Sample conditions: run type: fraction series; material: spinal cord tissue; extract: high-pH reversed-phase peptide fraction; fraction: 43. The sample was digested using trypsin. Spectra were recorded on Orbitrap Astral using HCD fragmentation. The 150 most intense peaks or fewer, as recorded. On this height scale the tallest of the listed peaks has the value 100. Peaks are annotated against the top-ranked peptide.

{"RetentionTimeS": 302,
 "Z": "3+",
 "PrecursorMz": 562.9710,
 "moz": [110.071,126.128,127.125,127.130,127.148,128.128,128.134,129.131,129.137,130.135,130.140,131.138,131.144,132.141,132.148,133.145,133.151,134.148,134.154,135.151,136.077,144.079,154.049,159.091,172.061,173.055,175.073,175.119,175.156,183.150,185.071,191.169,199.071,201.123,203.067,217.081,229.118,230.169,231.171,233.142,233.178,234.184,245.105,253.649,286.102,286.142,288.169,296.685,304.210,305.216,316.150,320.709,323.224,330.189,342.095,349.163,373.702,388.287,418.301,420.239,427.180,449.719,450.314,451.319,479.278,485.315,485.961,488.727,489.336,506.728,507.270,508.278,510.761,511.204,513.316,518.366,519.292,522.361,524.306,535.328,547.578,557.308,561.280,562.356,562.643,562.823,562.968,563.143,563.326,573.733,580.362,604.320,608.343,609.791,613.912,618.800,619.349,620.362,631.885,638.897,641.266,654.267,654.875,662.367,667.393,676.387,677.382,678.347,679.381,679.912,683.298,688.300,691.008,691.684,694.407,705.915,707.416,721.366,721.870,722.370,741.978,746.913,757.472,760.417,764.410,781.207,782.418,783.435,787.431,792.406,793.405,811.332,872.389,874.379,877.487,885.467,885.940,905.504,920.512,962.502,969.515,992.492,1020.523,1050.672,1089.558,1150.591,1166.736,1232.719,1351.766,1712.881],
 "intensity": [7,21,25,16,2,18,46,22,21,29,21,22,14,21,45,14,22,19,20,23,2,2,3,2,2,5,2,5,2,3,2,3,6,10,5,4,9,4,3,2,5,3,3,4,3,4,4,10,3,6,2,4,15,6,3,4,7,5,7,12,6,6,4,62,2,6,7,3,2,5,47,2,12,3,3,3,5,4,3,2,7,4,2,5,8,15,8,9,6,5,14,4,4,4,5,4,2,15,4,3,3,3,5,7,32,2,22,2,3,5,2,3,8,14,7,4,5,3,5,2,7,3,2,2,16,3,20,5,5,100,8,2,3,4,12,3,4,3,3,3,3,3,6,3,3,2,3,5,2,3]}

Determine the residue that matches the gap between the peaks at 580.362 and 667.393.
Between the peaks lies a gap of 87.031, matching serine (S), for which the residue mass is 87.032.

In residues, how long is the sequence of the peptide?
10 residues.

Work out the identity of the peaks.
- y1 +K[+304.2071], 451.319
- y2 +E, 580.362
- y3 +S, 667.393
- y4 +D, 782.418
- b1 +[+304.2071]-D, 420.239
- b2 +S, 507.270
- b3 +L, 620.362
- b4 +G, 677.382
- b5 +D, 792.406
- b6 +I, 905.504
- b7 +D, 1020.523
- y2-H2O, 562.356
- y4-H2O, 764.410
- y5-H2O, 877.487
- b8-H2O, 1089.558
- a2, 479.278
- precursor-NH3^3+, 557.308
- internal-GD, 173.055
- internal-DS-CO, 175.073
- internal-SE-H2O, 199.071
- internal-SL, 201.123
- internal-DS, 203.067
- internal-SE, 217.081
- internal-DI, 229.118
- internal-LGD, 286.142
- internal-IDS, 316.150
- intact tag, 305.216
- reporter ion, 126.128
- reporter ion, 127.125
- reporter ion, 127.130
- reporter ion, 128.128
- reporter ion, 128.134
- reporter ion, 129.131
- reporter ion, 129.137
- reporter ion, 130.135
- reporter ion, 130.140
- reporter ion, 131.138
- reporter ion, 131.144
- reporter ion, 132.141
- reporter ion, 132.148
- reporter ion, 133.145
- reporter ion, 133.151
- reporter ion, 134.148
- reporter ion, 134.154
- reporter ion, 135.151
- b2 isotope, 508.278
- b5 isotope, 793.405

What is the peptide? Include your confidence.
[+304.2071]-DSLGDIDSEK[+304.2071]
Probability: 99%

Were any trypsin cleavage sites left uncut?
None present.

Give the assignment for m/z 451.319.
Ion: y1. m/z: 451.319. Corresponds to the last residue (K), charge 1+.

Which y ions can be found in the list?
y1, y2, y3 and y4.

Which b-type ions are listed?
b1, b2, b3, b4, b5, b6 and b7.